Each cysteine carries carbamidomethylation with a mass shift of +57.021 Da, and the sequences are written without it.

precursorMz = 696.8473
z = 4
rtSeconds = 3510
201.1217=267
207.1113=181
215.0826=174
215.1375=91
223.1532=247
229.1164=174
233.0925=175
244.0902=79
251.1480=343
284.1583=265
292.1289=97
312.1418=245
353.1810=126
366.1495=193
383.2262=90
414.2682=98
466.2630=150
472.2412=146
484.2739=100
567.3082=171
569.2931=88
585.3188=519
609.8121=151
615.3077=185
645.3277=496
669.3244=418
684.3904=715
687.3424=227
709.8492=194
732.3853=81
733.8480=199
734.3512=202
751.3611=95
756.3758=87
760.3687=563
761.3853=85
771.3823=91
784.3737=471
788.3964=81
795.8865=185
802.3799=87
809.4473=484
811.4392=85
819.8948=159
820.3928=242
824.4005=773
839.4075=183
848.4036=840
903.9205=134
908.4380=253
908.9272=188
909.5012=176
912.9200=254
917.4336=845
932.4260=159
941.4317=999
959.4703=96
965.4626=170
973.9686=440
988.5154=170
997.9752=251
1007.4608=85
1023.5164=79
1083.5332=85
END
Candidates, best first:
  [Acetyl]-M[Oxidation]TVSTLVLGEGATEAEISMTSTRWR (fairly confident)
PTMs: acetylation on the N-terminus and oxidation on M1 | Formula: C117H194N32O42S2 | Monoisotopic mass: 2783.3470 Da | Share of listed intensity explained: 31% | Bonds covered: 9 of 24 | Protein's organism: Homo sapiens | Measured neutral mass: 2783.360 Da | Order not fixed by the main ion series: M1-V7, A15-E16, I17-R25
Fragment ions:
y9^2	569.2931
y11^2	669.3244
y12^2	733.8480
y13^2	784.3737
y14^2	819.8948
y15^2	848.4036
y16^2	912.9200
y17^2	941.4317
y18^2	997.9752
y6-18	788.3964
y8-17	1007.4608
y15-18^2	839.4075
y16-18^2	903.9205
y17-18^2	932.4260
internal GEG	244.0902
y12^2 iso1	734.3512
y14^2 iso1	820.3928

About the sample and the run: This sample is of Homo sapiens origin. Proteolysis was carried out with trypsin. Note that fragmentation was by HCD.